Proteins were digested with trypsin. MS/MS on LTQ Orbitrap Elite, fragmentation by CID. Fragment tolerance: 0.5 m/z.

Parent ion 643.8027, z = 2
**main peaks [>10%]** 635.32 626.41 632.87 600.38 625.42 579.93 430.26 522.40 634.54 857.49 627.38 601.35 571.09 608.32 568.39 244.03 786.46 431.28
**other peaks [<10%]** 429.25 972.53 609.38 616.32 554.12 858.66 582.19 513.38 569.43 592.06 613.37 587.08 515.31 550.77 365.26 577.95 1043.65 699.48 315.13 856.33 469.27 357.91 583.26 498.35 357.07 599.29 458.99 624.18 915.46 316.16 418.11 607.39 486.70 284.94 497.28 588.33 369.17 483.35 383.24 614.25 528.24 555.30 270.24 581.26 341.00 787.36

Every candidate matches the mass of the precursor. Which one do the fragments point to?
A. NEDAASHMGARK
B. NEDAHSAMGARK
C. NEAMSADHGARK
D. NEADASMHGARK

D. Matches among the b and y ions: 13 for A, 11 for B, 11 for C and 16 for D.

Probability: 99%
Peak identities: 244.03 [b2] | 315.13 [b3] | 430.26 [b4] | 431.28 [y4] | 483.35 [b5-H2O] | 522.40 [y10²⁺] | 568.39 [y5] | 569.43 [y5+i] | 588.33 [b6] | 699.48 [y6] | 786.46 [y7] | 787.36 [y7+i] | 856.33 [b8] | 857.49 [y8] | 858.66 [y8+i] | 972.53 [y9] | 1043.65 [y10]